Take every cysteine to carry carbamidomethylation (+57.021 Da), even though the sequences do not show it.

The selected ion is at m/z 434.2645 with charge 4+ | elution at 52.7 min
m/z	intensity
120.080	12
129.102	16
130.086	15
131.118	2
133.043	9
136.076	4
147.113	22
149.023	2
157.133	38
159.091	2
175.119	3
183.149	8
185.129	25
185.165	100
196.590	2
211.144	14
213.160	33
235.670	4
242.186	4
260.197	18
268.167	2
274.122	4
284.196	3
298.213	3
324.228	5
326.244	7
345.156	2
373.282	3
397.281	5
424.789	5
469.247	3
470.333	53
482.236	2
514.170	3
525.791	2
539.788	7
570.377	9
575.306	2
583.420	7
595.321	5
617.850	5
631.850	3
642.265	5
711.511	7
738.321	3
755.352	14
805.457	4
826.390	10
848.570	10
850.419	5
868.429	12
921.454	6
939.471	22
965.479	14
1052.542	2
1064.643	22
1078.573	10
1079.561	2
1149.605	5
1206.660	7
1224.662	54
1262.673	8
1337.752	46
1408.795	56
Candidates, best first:
1. LVIALCSEHKIPLIK (0.99)
Mods: only the fixed ones | Error: +0.9 ppm | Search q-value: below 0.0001 | Protein match: 40S ribosomal protein S12 (SMACR_02194, A0A8S8ZUY9) | Location: 80-94 | Precursor neutral mass: 1733.029 Da | Residues the ladder does not order: L1-V2, L5-C6, S7-E8
Matched peaks: 129.102: y1-H2O | 130.086: y1-NH3 | 133.043: immonium C(cam) | 147.113: y1 | 157.133: IA-CO internal | 183.149: IP-CO internal | 185.129: IA internal | 185.165: a2 | 211.144: IP internal | 213.160: b2 | 235.670: y4²⁺ | 242.186: y2-H2O | 260.197: y2 | 274.122: LC internal | 284.196: VIA internal | 298.213: IAL internal | 324.228: IPL internal | 326.244: b3 | 345.156: ALC internal | 373.282: y3 | 397.281: b4 | 424.789: y7²⁺ | 470.333: y4 | 482.236: SEHK internal | 514.170: CSEH internal | 583.420: y5 | 711.511: y6 | 848.570: y7 | 1064.643: y9 | 1206.660: y10-H2O | 1337.752: y11 | 1408.795: y12

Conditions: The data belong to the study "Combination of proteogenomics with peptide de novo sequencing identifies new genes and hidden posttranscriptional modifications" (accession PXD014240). Origin (species): Sordaria macrospora. Experimental condition: strain: R19027 (wild type); genotype: wild type; genome: PRJNA391581; material: mycelium; time: 7 days; medium: BMM liquid medium; method: trypsin digestion, pH 8. Protease for the digest: trypsin.